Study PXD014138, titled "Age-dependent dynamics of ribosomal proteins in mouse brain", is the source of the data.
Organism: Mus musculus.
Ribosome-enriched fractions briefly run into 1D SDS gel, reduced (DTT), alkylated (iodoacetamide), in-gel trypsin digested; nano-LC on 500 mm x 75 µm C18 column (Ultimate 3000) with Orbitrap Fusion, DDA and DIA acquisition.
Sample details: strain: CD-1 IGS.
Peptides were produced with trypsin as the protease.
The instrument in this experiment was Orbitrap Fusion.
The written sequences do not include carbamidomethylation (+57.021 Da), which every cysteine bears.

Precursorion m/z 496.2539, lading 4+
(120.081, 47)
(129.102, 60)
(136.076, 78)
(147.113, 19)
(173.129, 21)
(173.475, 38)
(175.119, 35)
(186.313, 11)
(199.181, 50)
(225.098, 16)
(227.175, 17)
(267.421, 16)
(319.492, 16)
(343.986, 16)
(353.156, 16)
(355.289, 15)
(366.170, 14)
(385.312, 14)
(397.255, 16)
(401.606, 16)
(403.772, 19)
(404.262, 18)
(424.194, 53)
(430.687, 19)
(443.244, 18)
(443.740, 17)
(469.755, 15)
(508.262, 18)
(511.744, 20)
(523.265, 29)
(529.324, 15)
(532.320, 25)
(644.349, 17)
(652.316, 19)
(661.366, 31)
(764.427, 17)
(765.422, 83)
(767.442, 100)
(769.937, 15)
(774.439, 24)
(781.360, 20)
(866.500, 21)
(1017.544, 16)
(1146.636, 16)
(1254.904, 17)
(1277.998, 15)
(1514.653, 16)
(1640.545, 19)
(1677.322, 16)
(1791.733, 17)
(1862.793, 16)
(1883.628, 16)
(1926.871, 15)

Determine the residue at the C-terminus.
Arginine [R].

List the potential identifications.
HSQAVEELADQLEQTKR 99%

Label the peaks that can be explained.
y1+ at 175.119 | y3+ at 404.262 | y4+ at 532.320 | y5+ at 661.366 | y6+ at 774.439 | y8+ at 1017.544 | b2+ at 225.098 | b3+ at 353.156 | b4+ at 424.194 | b5+ at 523.265 | b6+ at 652.316 | b7+ at 781.360 | y5-NH3+ at 644.349 | y7-NH3++ at 443.244

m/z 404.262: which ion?
You are looking at y3+ at m/z 404.262, which corresponds to the last 3 residues (TKR), charge 1+.